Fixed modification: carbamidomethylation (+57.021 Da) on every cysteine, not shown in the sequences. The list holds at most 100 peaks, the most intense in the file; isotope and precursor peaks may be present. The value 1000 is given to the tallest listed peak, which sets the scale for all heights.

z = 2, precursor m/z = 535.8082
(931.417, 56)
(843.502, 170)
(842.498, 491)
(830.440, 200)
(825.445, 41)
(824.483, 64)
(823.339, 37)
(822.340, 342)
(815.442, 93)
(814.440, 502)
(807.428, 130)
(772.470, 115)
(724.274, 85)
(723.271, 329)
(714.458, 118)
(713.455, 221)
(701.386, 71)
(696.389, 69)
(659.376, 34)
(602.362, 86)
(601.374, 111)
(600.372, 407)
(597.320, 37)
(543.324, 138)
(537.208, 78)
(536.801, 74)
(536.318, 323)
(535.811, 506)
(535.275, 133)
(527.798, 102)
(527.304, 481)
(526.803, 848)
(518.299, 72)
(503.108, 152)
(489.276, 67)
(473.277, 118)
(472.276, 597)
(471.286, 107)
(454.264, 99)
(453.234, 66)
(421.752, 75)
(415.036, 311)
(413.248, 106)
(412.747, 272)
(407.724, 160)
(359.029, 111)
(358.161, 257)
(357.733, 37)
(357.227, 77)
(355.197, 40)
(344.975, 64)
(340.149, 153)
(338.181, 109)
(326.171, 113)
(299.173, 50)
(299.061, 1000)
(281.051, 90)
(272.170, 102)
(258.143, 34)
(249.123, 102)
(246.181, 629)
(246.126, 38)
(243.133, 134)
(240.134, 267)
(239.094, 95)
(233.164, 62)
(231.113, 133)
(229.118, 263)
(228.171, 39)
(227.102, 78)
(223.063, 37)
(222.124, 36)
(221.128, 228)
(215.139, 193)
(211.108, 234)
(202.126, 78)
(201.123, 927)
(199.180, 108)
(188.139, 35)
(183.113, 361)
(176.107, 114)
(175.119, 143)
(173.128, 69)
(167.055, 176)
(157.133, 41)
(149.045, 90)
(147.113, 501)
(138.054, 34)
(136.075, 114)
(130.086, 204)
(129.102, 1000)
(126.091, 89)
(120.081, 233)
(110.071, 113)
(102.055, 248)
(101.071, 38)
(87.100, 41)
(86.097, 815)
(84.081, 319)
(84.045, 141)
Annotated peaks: 147.113 = y1, 246.181 = y2, 472.276 = y4, 600.372 = y5, 713.455 = y6, 357.227 = y6²⁺, 842.498 = y7, 421.752 = y7²⁺, 471.286 = y8²⁺, 229.118 = b2, 358.161 = b3, 696.389 = b6, 129.102 = y1-H2O, 130.086 = y1-NH3, 228.171 = y2-H2O, 454.264 = y4-H2O, 824.483 = y7-H2O, 412.747 = y7-H2O²⁺, 211.108 = b2-H2O, 340.149 = b3-H2O, 453.234 = b4-H2O, 807.428 = b7-H2O, 102.055 = a1, 201.123 = a2, 526.803 = precursor-H2O²⁺, 535.811 = precursor²⁺, 215.139 = internal EI-CO, 227.102 = internal PE, 243.133 = internal EI, 326.171 = internal PEV, 355.197 = internal KPE, 84.045 = E-H2O immonium, 84.081 = K-NH3 immonium, 86.097 = L/I immonium, 87.100 = L/I immonium isotope, 202.126 = a2 isotope, 413.248 = y7-H2O²⁺ isotope, 473.277 = y4 isotope, 527.304 = precursor-H2O²⁺ isotope, 536.318 = precursor²⁺ isotope, 601.374 = y5 isotope, 714.458 = y6 isotope, 843.502 = y7 isotope
Interpretation: EVEIKPEVK
Probability correct: 0.99
Formula: C48H83N11O16
Error: -0.1 ppm
Bond coverage: 8 of 8
Protein match: Tr-type G domain-containing protein (NEZAVI_LOCUS9804, A0A9P0HEW7)
Location: 216-224
Order taken from the database: none

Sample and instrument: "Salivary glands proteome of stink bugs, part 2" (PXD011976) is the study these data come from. This sample is of Nezara viridula origin. Recorded for this sample: material: salivary glands; sex and stage: mature female; extract: soluble protein extract, trypsin digest. Digestion protease: trypsin. Measurements were performed with Q Exactive Plus as the instrument.